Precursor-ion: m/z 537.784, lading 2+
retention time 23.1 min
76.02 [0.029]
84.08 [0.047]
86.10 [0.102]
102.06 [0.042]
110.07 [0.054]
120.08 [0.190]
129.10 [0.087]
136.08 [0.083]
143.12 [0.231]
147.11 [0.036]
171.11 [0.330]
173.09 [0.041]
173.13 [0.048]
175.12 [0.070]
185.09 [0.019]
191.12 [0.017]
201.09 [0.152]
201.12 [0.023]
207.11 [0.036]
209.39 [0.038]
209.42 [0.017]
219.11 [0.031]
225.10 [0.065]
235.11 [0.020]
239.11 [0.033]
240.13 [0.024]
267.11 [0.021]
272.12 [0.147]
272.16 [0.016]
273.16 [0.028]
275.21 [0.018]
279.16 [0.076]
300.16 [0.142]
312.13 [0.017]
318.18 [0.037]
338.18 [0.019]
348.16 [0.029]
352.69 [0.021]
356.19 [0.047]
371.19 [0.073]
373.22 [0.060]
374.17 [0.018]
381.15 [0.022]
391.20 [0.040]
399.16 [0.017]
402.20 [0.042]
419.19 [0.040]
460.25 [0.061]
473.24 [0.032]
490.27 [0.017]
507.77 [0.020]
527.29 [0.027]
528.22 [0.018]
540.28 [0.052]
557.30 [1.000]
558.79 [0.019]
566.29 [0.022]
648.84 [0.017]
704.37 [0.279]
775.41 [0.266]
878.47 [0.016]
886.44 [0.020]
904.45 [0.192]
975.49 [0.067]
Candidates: {"VAEAFPSPTR": "99%"}
Modifications: none; Formula: C48H75N13O15; Cleavages seen: 8 of 9; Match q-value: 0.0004; Measured neutral mass: 1073.553 Da; Order not fixed by the main ion series: P8-T9
Peak assignments:
76.02 [0.029] ?
84.08 [0.047] ?
86.10 [0.102] ?
102.06 [0.042] immonium E
110.07 [0.054] ?
120.08 [0.190] immonium F
129.10 [0.087] ?
136.08 [0.083] ?
143.12 [0.231] a2
147.11 [0.036] ?
171.11 [0.330] b2
173.09 [0.041] internal-AE-CO
173.13 [0.048] ?
175.12 [0.070] y1
185.09 [0.019] internal-PS
191.12 [0.017] internal-AF-CO
201.09 [0.152] internal-AE
201.12 [0.023] ?
207.11 [0.036] ?
209.39 [0.038] ?
209.42 [0.017] ?
219.11 [0.031] internal-AF
225.10 [0.065] ?
235.11 [0.020] ?
239.11 [0.033] ?
240.13 [0.024] ?
267.11 [0.021] ?
272.12 [0.147] internal-AEA
272.16 [0.016] a3
273.16 [0.028] ?
275.21 [0.018] ?
279.16 [0.076] y5 2+
300.16 [0.142] b3
312.13 [0.017] ?
318.18 [0.037] ?
338.18 [0.019] ?
348.16 [0.029] internal-EAF
352.69 [0.021] y6 2+
356.19 [0.047] y3-NH3
371.19 [0.073] b4
373.22 [0.060] y3
374.17 [0.018] ?
381.15 [0.022] ?
391.20 [0.040] ?
399.16 [0.017] ?
402.20 [0.042] ?
419.19 [0.040] ?
460.25 [0.061] y4
473.24 [0.032] ?
490.27 [0.017] ?
507.77 [0.020] ?
527.29 [0.027] ?
528.22 [0.018] ?
540.28 [0.052] y5-NH3
557.30 [1.000] y5
558.79 [0.019] ?
566.29 [0.022] ?
648.84 [0.017] ?
704.37 [0.279] y6
775.41 [0.266] y7
878.47 [0.016] ?
886.44 [0.020] y8-H2O
904.45 [0.192] y8
975.49 [0.067] y9

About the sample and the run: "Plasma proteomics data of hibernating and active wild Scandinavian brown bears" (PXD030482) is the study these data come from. The sample was prepared from Ursus arctos arctos. Plasma proteomics of wild subadult Scandinavian brown bears sampled during hibernation (winter) and in the active state (summer). Paired winter and summer samples from the same bears allow identification of proteins linked to hibernation physiology. The sample: material: blood plasma (EDTA); extract: 50K MWCO filter permeate. Enzyme used for proteolysis: trypsin. The spectra come from Q Exactive HF, and fragmentation was by HCD.